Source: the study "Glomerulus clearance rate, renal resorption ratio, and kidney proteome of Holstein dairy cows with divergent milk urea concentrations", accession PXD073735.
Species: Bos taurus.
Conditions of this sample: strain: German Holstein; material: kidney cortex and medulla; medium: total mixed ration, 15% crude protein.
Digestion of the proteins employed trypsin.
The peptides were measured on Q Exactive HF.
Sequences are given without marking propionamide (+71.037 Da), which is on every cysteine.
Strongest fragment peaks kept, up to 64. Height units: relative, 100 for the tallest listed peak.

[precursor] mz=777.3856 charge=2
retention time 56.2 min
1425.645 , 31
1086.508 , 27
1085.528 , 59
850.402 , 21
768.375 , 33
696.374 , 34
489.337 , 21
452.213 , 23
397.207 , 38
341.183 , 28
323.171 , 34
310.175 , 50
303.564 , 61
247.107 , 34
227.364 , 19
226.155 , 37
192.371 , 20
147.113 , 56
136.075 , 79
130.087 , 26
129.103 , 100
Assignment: KPDQPYEWLSYK (confidence 0.99)
Modified residues: none
Precursor error: +0.3 ppm
Matched intensity: 75%
Cleavages seen: 8 of 11
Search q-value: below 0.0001
Peak assignments:
- y1-18, 129.103
- Y immonium, 136.075
- y8, 1085.528
- y1, 147.113
- y2, 310.175
- y3, 397.207
- b2, 226.155
- y5, 696.374
- b3-18, 323.171
- p-18^2, 768.375
- y11, 1425.645
- b3, 341.183
- y1-17, 130.087
- b4-17, 452.213